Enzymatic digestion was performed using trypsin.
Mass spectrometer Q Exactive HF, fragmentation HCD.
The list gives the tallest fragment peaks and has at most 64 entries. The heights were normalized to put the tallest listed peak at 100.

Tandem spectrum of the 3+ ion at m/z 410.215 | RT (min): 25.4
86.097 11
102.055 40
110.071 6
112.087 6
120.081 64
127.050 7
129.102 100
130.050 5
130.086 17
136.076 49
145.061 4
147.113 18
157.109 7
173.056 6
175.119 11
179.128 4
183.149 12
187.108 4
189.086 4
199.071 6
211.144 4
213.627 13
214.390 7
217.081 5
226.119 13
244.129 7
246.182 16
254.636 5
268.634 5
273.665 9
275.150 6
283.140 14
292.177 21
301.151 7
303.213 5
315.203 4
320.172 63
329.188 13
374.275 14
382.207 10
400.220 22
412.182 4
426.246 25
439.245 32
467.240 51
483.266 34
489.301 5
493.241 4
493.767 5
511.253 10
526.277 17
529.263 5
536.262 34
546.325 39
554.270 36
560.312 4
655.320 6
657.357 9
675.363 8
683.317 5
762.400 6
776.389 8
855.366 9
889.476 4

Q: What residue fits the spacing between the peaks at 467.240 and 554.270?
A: Spacing 87.030 -> serine (S), residue mass 87.032.

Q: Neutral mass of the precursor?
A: 1227.623 Da; that is (m/z − 1.00728) times 3.

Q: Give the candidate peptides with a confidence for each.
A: RYFSEGDKVK
Confidence in the match: very high, 99%

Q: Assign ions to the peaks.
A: y1 +K at 147.113 | y2 +V at 246.182 | y3 +K at 374.275 | y4 +D at 489.301 | y5 +G at 546.325 | y5 2+ at 273.665 | y6 +E at 675.363 | y7 +S at 762.400 | b2 +RY at 320.172 | b3 +F at 467.240 | b4 +S at 554.270 | b5 +E at 683.317 | b7 +GD at 855.366 | y1-H2O at 129.102 | y1-NH3 at 130.086 | y3-NH3 2+ at 179.128 | y6-H2O at 657.357 | y6-H2O 2+ at 329.188 | b4-H2O at 536.262 | b4-H2O 2+ at 268.634 | a2 at 292.177 | a3 at 439.245 | a4 at 526.277 | a5 at 655.320 | internal GD-CO at 145.061 | internal GD at 173.056 | internal SE-CO at 189.086 | internal SE-H2O at 199.071 | internal SE at 217.081 | internal DK at 244.129 | internal GDK at 301.151 | internal GDKV at 400.220 | imm E at 102.055 | imm R-NH3 at 112.087 | imm F at 120.081 | imm Y at 136.076

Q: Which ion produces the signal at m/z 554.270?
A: The signal at m/z 554.270 corresponds to b4, namely the first 4 residues (RYFS), charge 1+.